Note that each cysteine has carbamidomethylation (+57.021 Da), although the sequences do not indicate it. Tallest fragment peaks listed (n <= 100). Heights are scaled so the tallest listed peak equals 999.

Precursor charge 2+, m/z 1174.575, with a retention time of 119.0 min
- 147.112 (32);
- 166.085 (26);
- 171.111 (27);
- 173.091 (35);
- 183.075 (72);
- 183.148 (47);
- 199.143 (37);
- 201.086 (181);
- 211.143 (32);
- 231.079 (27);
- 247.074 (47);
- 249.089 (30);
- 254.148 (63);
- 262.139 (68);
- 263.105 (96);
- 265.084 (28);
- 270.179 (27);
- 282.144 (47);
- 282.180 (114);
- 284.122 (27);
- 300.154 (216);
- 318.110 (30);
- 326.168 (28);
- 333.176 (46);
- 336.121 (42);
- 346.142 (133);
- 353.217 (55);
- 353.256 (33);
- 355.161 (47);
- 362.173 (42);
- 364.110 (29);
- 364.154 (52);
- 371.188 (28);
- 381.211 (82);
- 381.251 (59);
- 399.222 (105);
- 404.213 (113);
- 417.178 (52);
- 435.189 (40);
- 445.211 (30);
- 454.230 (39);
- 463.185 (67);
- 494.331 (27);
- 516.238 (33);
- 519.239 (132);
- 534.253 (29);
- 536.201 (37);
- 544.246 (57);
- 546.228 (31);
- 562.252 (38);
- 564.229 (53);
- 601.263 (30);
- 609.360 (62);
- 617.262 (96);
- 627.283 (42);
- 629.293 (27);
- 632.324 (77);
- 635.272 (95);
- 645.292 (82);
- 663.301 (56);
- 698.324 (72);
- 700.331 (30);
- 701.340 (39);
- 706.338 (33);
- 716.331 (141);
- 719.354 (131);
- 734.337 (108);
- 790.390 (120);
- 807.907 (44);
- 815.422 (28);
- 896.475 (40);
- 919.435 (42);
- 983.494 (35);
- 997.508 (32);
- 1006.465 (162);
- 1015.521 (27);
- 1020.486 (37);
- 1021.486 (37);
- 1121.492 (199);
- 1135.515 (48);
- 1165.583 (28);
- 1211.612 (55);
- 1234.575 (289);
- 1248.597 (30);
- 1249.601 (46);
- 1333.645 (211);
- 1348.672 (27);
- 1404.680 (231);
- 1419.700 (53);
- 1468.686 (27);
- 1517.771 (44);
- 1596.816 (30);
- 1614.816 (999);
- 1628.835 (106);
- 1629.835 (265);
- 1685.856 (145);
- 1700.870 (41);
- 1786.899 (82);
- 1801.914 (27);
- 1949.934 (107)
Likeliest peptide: EAVVM[Dioxidation]TAPIAVLDSEASLDAADK
Probability correct: 0.90
Runners-up: none found
Modified residues: dioxidation on M5 | Matched intensity: 74% | Backbone bonds with an ion: 21 of 22 | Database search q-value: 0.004 | Measured neutral mass: 2347.135 Da | Order not shown by the fragments: E1-A2
Peak assignments: 147.112: y1, 171.111: int. AV, 173.091: a2, 183.075: b2-H2O, 183.148: int. PI-CO, 199.143: int. VV, 201.086: b2, 211.143: int. PI, 247.074: int. M[Dioxidation]T-H2O, 262.139: y2, 263.105: int. VM[Dioxidation], 265.084: int. M[Dioxidation]T, 270.179: int. AVV, 282.144: b3-H2O, 282.180: int. API, 300.154: b3, 318.110: int. M[Dioxidation]TA-H2O, 333.176: y3, 336.121: int. M[Dioxidation]TA, 346.142: int. VM[Dioxidation]T-H2O, 353.217: int. APIA, 362.173: int. VVM[Dioxidation], 364.154: int. VM[Dioxidation]T, 371.188: int. LDAA, 381.211: b4-H2O, 381.251: int. PIAV, 399.222: b4, 404.213: y4, 435.189: int. VM[Dioxidation]TA, 494.331: int. PIAVL, 519.239: y5, 544.246: b5-H2O, 562.252: b5, 609.360: int. PIAVLD, 632.324: y6, 645.292: b6-H2O, 663.301: b6, 701.340: y7-H2O, 706.338: a7, 716.331: b7-H2O, 719.354: y7, 734.337: b7, 790.390: y8, 807.907: y16^2+, 919.435: y9, 997.508: b10-H2O, 1006.465: y10, 1121.492: y11, 1234.575: y12, 1333.645: y13, 1404.680: y14, 1517.771: y15, 1596.816: y16-H2O, 1614.816: y16, 1685.856: y17, 1786.899: y18, 1949.934: y19

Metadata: Taxonomy: Methanococcus maripaludis. Sample conditions: material: Strep-Tactin affinity-purified protein complexes. The digest was prepared with trypsin. Spectrometer: Orbitrap Fusion Lumos.